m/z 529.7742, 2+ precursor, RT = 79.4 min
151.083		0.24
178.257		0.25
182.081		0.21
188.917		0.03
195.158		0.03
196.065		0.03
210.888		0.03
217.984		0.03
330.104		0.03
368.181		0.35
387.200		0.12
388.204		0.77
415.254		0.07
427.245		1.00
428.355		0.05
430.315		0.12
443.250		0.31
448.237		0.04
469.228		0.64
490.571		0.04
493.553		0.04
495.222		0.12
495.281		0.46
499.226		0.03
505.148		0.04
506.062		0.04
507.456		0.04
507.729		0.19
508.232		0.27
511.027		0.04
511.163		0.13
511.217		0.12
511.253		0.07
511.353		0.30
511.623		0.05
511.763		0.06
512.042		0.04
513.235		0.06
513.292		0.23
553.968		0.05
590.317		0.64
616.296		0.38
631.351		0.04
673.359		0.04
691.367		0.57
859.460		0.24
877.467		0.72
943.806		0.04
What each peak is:
- y1, 182.081
- y3, 368.181
- y4, 469.228
- y5, 616.296
- b4, 443.250
- b5, 590.317
- b6, 691.367
- b8, 877.467
- b6-H2O, 673.359
- b8-H2O, 859.460
- a4, 415.254
Leading candidate: LTDIFTSVY
Probability: 0.99
Other contenders: none found
Modified residues: none | Precursor mass error: +0.6 ppm | Explained intensity: 44% | Bonds covered: 4 of 8 | Protein match: PR domain zinc finger protein 8 (PRDM8, Q9NQV8) | Protein positions: 22-30 | Protein's organism: Homo sapiens | Order taken from the database: L1-I4, S7-V8

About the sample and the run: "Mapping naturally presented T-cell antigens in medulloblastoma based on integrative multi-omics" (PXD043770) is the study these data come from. Material from Homo sapiens was analysed. Proteolytic digestion was not part of the sample preparation. Measured on Orbitrap Fusion Lumos (CID).